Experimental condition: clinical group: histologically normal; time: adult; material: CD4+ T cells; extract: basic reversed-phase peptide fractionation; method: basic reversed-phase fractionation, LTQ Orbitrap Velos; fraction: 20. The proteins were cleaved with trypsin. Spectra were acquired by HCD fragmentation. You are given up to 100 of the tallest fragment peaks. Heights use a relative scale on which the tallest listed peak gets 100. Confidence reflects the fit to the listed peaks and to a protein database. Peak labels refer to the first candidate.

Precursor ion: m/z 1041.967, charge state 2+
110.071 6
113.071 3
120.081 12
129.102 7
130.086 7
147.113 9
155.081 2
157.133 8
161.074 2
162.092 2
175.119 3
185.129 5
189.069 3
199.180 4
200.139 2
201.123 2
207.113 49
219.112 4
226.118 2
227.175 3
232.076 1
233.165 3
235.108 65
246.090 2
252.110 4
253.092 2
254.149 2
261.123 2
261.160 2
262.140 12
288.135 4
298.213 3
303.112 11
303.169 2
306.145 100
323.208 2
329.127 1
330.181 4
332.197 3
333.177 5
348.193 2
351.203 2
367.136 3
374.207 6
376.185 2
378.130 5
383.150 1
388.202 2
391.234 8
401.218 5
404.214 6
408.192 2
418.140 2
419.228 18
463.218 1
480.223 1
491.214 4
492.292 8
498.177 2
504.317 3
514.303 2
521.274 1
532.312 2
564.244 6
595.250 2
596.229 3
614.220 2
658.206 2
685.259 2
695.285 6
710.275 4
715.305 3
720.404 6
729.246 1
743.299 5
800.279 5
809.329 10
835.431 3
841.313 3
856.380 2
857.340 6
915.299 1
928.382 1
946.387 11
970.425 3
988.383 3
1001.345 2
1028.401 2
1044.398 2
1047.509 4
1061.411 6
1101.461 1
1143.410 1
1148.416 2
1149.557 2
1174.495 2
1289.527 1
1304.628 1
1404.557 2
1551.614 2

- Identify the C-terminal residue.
  Lysine, symbol K.

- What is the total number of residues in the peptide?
  It has 18 residues.

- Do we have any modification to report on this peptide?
  Yes. Mods: carbamidomethylation on C14.

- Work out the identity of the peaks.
  147.11: y1, 262.14: y2, 333.18: y3, 404.21: y4, 564.24: y5, 695.29: y6, 809.33: y7, 946.39: y8, 1061.41: y9, 1174.50: y10, 1289.53: y11, 1404.56: y12, 1551.61: y13, 235.11: b2, 306.15: b3, 419.23: b4, 532.31: b5, 129.10: y1-H2O, 130.09: y1-NH3, 928.38: y8-H2O, 288.14: b3-H2O, 401.22: b4-H2O, 514.30: b5-H2O, 207.11: a2, 391.23: a4, 504.32: a5, 157.13: internal AL-CO, 185.13: internal AL, 199.18: internal LL-CO, 219.11: internal FA, 227.18: internal LL, 232.08: internal C[Carbamidomethyl]A, 233.17: internal LF-CO, 246.09: internal NM, 252.11: internal HN, 253.09: internal DH, 261.16: internal LF, 298.21: internal ALL, 303.11: internal C[Carbamidomethyl]AA, 332.20: internal FAL, 367.14: internal DHN, 376.19: internal LFD, 378.13: internal FDD, 383.15: internal HNM, 418.14: internal C[Carbamidomethyl]AAD, 480.22: internal IDHN, 491.21: internal LFDD, 498.18: internal DHNM, 110.07: imm(H), 120.08: imm(F)

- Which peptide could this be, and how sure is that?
  SFALLFDDIDHNMC[Carbamidomethyl]AADK (prob. 99%)

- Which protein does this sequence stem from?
  Protein O-GlcNAcase (OGA, O60502), residues 168 to 185.